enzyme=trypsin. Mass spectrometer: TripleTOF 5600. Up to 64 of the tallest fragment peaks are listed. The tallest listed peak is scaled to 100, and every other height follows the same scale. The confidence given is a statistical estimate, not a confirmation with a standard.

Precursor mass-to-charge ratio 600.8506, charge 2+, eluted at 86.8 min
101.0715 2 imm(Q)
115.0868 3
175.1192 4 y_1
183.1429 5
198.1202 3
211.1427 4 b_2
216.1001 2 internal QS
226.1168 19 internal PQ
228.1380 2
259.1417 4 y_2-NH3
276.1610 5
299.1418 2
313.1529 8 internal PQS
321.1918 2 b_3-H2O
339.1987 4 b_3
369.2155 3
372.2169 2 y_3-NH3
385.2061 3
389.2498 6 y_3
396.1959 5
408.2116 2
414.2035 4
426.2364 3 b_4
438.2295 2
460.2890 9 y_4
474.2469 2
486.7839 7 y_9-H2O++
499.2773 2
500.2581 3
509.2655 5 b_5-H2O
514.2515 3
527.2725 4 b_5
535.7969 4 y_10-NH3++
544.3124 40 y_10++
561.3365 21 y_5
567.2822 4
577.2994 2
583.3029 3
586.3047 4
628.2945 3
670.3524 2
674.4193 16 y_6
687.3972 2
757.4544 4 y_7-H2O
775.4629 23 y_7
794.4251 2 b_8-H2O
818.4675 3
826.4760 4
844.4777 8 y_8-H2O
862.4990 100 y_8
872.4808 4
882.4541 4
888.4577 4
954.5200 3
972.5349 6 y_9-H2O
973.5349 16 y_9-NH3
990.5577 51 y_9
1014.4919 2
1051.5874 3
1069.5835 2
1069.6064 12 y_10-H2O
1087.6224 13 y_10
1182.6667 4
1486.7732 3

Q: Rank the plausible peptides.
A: IPQSTLTAITR
Probability: 99%
Alternatives: none found

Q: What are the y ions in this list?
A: y1, y3, y4, y5, y6, y7, y8, y9 and y10.

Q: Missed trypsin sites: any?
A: Missed sites: 0.